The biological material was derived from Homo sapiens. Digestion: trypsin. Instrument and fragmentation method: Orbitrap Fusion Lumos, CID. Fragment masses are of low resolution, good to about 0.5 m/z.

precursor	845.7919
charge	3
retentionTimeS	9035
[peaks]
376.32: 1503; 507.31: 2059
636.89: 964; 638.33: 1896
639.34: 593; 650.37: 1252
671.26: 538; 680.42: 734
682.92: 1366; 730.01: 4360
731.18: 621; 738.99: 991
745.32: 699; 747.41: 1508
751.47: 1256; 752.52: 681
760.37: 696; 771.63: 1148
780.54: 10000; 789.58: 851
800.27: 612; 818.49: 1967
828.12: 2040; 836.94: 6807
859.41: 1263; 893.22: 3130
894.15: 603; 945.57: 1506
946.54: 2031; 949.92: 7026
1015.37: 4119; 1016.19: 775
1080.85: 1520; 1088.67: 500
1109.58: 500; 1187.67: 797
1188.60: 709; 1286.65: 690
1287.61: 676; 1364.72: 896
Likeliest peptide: [TMT6plex]-LEPGEDFAVVQQEIIMMK[TMT6plex]
Confidence in the match: 90%
Chemical formula: C108[13C]8H189N23[15N]2O33S2
Monoisotopic mass: 2534.3530 Da
Mass error: +0.3 ppm
Intensity explained: 42%
From protein: Mitogen-activated protein kinase kinase kinase kinase 3 (MAP4K3, Q8IVH8)
Location: 49-66
Species: Homo sapiens
Interpreted peaks: 949.92 = b15^2+, 1015.37 = b16^2+, 893.22 = b14^2+, 507.31 = y2, 946.54 = y14-H2O^2+, 638.33 = y3, 1080.85 = b17^2+, 376.32 = y1, 751.47 = y4, 1187.67 = b9, 1188.60 = b9 iso1, 760.37 = y11^2+, 1286.65 = b10, 752.52 = y4 iso1, 1287.61 = b10 iso1, 639.34 = y3 iso1, 1088.67 = b8